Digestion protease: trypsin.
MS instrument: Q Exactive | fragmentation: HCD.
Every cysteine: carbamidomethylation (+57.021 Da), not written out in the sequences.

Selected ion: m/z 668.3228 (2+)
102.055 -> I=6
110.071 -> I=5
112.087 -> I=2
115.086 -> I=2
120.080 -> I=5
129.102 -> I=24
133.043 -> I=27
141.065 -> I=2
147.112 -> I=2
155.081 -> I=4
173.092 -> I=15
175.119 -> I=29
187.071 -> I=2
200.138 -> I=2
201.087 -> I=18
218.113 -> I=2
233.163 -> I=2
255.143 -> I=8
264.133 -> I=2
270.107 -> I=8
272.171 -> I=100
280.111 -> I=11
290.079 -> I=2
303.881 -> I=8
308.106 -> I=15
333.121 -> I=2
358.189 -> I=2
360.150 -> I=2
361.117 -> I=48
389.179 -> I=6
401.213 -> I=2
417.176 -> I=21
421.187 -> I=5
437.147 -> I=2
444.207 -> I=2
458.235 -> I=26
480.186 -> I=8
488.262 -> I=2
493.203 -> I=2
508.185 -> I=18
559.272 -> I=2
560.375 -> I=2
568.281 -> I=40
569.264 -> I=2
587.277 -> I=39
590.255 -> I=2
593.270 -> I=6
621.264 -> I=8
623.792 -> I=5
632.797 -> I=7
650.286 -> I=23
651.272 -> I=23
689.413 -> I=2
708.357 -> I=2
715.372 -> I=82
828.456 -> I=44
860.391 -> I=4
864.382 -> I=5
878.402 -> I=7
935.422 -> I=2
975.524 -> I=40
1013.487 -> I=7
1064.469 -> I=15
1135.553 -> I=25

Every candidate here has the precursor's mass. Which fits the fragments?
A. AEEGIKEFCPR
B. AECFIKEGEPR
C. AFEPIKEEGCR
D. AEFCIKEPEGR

Option B, AECFIKEGEPR.

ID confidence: very strong
Interpreted peaks: 102.055 = immonium E, 112.087 = immonium R-NH3, 120.080 = immonium F, 133.043 = immonium C(cam), 173.092 = a(2), 175.119 = y(1), 187.071 = internal EG, 201.087 = b(2), 255.143 = y(2)-NH3, 272.171 = y(2), 280.111 = internal CF-CO, 290.079 = internal EC, 308.106 = internal CF, 333.121 = a(3), 358.189 = y(6)++, 361.117 = b(3), 401.213 = y(3), 421.187 = internal CFI, 437.147 = internal ECF, 444.207 = internal KEGE, 458.235 = y(4), 480.186 = a(4), 488.262 = y(8)++, 508.185 = b(4), 559.272 = y(9)-H2O++, 568.281 = y(9)++, 569.264 = y(5)-H2O, 587.277 = y(5), 593.270 = a(5), 621.264 = b(5), 623.792 = y(10)-H2O++, 632.797 = y(10)++, 715.372 = y(6), 828.456 = y(7), 860.391 = b(7)-H2O, 878.402 = b(7), 935.422 = b(8), 975.524 = y(8), 1064.469 = b(9), 1135.553 = y(9)